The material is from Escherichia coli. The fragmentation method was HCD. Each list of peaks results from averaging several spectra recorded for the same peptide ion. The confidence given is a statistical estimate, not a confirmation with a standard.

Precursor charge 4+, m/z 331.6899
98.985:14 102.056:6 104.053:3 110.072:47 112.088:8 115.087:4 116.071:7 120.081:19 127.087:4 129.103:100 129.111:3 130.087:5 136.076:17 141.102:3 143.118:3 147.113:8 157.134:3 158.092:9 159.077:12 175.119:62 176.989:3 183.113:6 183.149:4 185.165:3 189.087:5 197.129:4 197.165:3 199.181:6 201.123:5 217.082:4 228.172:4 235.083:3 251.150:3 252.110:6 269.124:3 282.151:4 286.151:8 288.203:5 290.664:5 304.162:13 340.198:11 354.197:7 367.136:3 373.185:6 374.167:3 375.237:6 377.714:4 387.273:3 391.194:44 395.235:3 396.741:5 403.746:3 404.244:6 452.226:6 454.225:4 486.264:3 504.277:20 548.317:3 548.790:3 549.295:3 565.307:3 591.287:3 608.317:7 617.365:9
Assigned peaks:
  175.119 y1
  110.072 immonium H
  391.194 y3
  504.277 y4
  304.162 y2
  158.092 y1-NH3
  617.365 y5
  286.151 y2-H2O
  112.088 immonium R-NH3
  354.197 b6++
  183.113 internal IS-H2O
  252.110 internal NH
  373.185 y3-H2O
  102.056 immonium E
  201.123 internal IS
  189.087 internal SE-CO
  217.082 internal SE
  228.172 b2
  377.714 y6++
  374.167 y3-NH3
  367.136 internal DNH
  129.111 immonium R
  549.295 y9++ M+1
  486.264 y4-H2O
  548.790 y9++
  251.150 internal HL
Interpretation: VKLDNHLISER [confident]
PTMs: none
Cleavages seen: 7 of 10
Protein match: L-Ala-D/L-Glu epimerase (ycjG, P51981)
Position in protein: 150-160